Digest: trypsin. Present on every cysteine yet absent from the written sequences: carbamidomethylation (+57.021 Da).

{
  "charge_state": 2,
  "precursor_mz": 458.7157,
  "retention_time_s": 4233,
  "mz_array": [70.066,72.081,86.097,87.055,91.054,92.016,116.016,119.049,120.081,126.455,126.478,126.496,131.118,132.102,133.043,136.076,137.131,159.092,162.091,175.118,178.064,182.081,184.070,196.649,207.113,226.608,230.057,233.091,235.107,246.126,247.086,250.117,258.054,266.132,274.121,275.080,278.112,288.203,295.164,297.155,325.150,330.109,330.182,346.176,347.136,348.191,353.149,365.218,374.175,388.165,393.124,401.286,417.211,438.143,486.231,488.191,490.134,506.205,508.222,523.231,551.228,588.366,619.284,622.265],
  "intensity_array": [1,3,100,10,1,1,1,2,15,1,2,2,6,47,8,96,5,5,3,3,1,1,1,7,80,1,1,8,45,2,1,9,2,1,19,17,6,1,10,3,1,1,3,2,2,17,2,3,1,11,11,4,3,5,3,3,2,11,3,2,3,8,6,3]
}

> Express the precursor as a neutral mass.
The value is 915.417 Da, the product of (m/z − 1.00728) and 2.

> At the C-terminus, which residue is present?
The residue is leucine or isoleucine (L/I).

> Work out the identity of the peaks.
86.097,immonium L/I
87.055,immonium N
120.081,immonium F
132.102,y1
133.043,immonium C(cam)
136.076,immonium Y
207.113,a2
235.107,b2
246.126,internal LC-CO
247.086,internal CN-CO
250.117,internal NY-CO
274.121,internal LC
275.080,internal CN
278.112,internal NY
295.164,y2
330.182,b3-H2O
348.191,b3
388.165,internal LCN
438.143,internal CNY
508.222,b4
551.228,y4-H2O
622.265,b5

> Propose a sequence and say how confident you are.
SFLCNYI
Probability: 95%

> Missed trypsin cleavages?
There are none.